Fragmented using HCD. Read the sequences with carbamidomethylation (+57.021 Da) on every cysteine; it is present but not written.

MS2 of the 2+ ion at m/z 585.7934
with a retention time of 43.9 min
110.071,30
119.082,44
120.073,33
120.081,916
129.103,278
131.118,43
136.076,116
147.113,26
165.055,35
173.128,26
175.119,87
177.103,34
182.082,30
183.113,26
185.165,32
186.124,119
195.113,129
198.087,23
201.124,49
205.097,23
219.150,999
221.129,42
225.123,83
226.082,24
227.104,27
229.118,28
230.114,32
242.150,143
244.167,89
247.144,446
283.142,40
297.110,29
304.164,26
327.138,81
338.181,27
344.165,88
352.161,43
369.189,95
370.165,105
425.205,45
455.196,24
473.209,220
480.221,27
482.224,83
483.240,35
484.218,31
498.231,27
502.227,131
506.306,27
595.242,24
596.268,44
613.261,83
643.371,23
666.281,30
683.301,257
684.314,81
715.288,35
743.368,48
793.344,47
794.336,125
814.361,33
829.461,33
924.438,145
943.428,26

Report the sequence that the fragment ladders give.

The precursor, m/z 585.7934 with charge state 2+, has neutral mass 1169.572 Da.

The y ladder begins at 19.018 (water plus a proton) and is read from the C-terminus:
y1 182.082: +163.064 = Y
y2 297.110: +115.028 = D
y3 425.205: +128.095 = K
y4 482.224: +57.019 = G
y5 596.268: +114.044 = N
y6 683.301: +87.033 = S
y8 924.438: +241.137 = a gap consistent with L/I + Q
From the final y ion to the full peptide (MH+): 246.14 = a gap consistent with F + V

So far the sequence reads <246.14><241.137>SNGKDY, with masses in place of the unread parts.

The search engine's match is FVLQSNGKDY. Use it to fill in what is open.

The gap of 246.14 is FV, calculated 246.137.
The gap of 241.137 is LQ, calculated 241.143.
Whole peptide: calculated 1169.572 Da, measured 1169.572.

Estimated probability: 99%
Peak assignments:
| m/z | ion |
|---|---|
| 120.081 | immonium F |
| 136.076 | immonium Y |
| 182.082 | y1 |
| 186.124 | internal GK |
| 219.150 | a2 |
| 242.150 | internal LQ |
| 247.144 | b2 |
| 297.110 | y2 |
| 425.205 | y3 |
| 482.224 | y4 |
| 596.268 | y5 |
| 666.281 | y6-NH3 |
| 683.301 | y6 |
| 793.344 | y7-H2O |
| 794.336 | y7-NH3 |
| 924.438 | y8 |